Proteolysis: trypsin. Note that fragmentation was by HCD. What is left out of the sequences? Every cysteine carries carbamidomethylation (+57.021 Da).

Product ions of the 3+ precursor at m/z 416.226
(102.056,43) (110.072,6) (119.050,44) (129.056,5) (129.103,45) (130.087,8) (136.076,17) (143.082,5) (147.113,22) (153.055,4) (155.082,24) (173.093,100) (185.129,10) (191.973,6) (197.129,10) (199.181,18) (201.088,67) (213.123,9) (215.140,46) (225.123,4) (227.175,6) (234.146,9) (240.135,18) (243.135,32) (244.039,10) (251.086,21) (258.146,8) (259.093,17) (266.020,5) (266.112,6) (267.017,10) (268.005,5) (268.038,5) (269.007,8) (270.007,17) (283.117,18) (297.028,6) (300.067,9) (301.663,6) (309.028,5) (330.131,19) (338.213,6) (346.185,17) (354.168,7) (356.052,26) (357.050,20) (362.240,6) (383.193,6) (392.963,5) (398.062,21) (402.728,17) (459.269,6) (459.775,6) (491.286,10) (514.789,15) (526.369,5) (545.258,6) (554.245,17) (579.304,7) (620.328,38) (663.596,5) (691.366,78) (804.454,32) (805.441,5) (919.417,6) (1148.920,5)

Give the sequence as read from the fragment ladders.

The precursor at m/z 416.226, charge 3+, has a neutral mass of 1245.656 Da.

y series, C-terminal end first, starting from the mass of water plus a proton (19.018):
y1 147.113: +128.095 = K
y2 234.146: +87.033 = S
y3 362.240: +128.094 = K
y4 491.286: +129.046 = E
y5 620.328: +129.042 = E
y6 691.366: +71.038 = A
y7 804.454: +113.088 = L/I
Going from the last y ion to the whole peptide (MH+): 442.21 = an unassigned stretch

b ions: N-terminus first, starting mass one proton (1.007):
b2 201.088: +200.081 = a gap consistent with A + E
b3 330.131: +129.043 = E

From b 330.131, y 804.454 and the neutral mass: 113.09 = L/I

Combined: [200.081 Da]ELLAEEKSK. These steps give only the mass of each gap. I and L are not distinguished.

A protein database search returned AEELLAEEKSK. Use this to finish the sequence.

AE weighs 200.080, for the gap of 200.081.
Whole peptide: calculated 1245.645 Da, measured 1245.656.

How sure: near certain, 99%
Peak assignments:
  147.113 y(1) +K
  234.146 y(2) +S
  362.240 y(3) +K
  491.286 y(4) +E
  620.328 y(5) +E
  691.366 y(6) +A
  346.185 y(6)(2+)
  804.454 y(7) +L
  402.728 y(7)(2+)
  459.269 y(8)(2+) +L
  201.088 b(2) +AE
  330.131 b(3) +E
  129.103 y(1)-H2O
  130.087 y(1)-NH3
  301.663 y(5)-H2O(2+)
  514.789 y(9)-H2O(2+)
  579.304 y(10)-H2O(2+)
  173.093 a(2)
  185.129 int LA
  199.181 int LL-CO
  215.140 int EL-CO
  225.123 int EL-H2O
  227.175 int LL
  240.135 int EK-H2O
  243.135 int EL
  258.146 int EK
  259.093 int EE
  102.056 Imm-E
  459.775 y(8)(2+) M+1